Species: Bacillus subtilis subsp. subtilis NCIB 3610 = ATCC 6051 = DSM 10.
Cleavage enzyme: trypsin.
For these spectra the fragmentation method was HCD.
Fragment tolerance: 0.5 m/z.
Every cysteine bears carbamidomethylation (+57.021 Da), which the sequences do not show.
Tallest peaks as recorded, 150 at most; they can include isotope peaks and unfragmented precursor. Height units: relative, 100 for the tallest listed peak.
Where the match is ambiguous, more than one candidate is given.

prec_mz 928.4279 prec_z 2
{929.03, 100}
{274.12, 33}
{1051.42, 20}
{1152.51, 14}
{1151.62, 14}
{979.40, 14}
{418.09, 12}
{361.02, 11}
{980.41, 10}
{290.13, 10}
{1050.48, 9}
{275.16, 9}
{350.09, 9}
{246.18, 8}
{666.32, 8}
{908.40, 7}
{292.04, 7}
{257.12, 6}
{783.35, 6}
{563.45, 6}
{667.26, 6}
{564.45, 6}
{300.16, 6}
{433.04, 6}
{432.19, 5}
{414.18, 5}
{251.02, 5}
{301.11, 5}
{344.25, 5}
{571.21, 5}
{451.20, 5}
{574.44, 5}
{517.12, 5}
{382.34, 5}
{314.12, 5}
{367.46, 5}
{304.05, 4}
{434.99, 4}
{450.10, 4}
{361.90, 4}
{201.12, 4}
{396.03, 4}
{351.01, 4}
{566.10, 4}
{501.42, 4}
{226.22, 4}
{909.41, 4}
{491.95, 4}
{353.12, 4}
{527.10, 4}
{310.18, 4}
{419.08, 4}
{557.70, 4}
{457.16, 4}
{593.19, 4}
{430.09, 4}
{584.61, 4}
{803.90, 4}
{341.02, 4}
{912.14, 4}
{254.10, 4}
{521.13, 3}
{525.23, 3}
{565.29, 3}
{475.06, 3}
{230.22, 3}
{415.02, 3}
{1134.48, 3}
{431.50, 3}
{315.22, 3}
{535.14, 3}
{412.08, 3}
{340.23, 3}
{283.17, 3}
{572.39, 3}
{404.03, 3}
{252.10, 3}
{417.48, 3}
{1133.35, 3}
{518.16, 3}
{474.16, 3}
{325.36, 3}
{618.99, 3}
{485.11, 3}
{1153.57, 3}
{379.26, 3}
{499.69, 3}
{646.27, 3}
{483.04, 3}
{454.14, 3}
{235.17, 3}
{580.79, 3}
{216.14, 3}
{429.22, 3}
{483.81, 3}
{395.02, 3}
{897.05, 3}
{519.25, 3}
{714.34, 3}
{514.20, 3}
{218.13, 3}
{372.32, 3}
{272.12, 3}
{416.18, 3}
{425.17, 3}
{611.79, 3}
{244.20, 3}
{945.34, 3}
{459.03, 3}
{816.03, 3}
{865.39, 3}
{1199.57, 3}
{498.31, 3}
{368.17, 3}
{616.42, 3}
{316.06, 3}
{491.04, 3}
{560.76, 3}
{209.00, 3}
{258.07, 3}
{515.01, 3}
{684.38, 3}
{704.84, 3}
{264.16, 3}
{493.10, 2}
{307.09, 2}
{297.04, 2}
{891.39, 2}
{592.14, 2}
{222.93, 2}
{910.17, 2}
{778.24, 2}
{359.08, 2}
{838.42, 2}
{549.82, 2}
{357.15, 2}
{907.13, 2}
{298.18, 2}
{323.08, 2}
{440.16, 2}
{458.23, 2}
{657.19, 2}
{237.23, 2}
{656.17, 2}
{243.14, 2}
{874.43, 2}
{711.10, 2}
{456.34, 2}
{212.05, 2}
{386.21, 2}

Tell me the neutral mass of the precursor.
First m/z − 1.00728, then × 2: 1854.841 Da.

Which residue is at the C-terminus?
Arginine (R).

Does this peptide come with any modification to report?
None to report.

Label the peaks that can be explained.
290.13 -> y2, 361.02 -> y3, 418.09 -> y4, 565.29 -> y5, 666.32 -> y6, 908.40 -> y8, 979.40 -> y9, 1050.48 -> y10, 1151.62 -> y11, 274.12 -> b2, 272.12 -> y2-H2O, 891.39 -> y8-NH3, 1134.48 -> y11-NH3, 474.16 -> b4-H2O, 246.18 -> a2, 419.08 -> y4 isotope, 909.41 -> y8 isotope, 980.41 -> y9 isotope

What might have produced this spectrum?
LCMSAAATAANQTFGADR (prob. 99%)

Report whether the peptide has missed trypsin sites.
It has none.

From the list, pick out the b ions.
b2.